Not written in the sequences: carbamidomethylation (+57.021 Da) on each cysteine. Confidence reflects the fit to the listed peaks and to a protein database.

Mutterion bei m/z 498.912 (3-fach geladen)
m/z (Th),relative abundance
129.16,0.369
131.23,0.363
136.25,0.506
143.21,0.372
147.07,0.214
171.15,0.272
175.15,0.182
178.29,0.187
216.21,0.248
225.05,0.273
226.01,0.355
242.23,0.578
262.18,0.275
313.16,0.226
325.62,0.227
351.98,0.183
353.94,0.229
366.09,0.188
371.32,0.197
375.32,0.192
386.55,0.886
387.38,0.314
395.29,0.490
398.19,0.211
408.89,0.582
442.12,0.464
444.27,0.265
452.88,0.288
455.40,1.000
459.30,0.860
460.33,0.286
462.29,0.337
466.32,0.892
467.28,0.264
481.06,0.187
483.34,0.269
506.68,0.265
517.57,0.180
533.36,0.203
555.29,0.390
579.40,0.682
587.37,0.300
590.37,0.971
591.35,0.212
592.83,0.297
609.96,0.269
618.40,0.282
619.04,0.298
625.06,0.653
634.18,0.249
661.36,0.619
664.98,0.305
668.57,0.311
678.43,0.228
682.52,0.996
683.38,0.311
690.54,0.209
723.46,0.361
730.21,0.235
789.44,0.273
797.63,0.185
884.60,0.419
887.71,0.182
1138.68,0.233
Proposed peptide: MPQSFDQAMGVRK (0.99)
Modifications: none
Molecular formula: C63H103N19O19S2
Matched intensity: 33%
Fragment matches: y1 +K at 147.07; y4 +GVR at 459.30; y5 +M at 590.37; y6 +A at 661.36; y7 +Q at 789.44; y7^2 at 395.29; y8^2 +D at 452.88; y10 +SF at 1138.68; y11^2 +Q at 634.18; y12^2 +P at 682.52; y12^3 at 455.40; b6^2 at 353.94; y1-18 at 129.16; b7-18^2 at 408.89; y4 M+1 at 460.33

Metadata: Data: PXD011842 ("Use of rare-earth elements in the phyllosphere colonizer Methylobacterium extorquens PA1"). The sample was prepared from Methylorubrum extorquens PA1. Recorded for this sample: strain: PA1; material: bacterial cells. Proteolytic enzyme: trypsin. MS/MS on Orbitrap Fusion, fragmentation by HCD. Fragment tolerance: 0.5 m/z.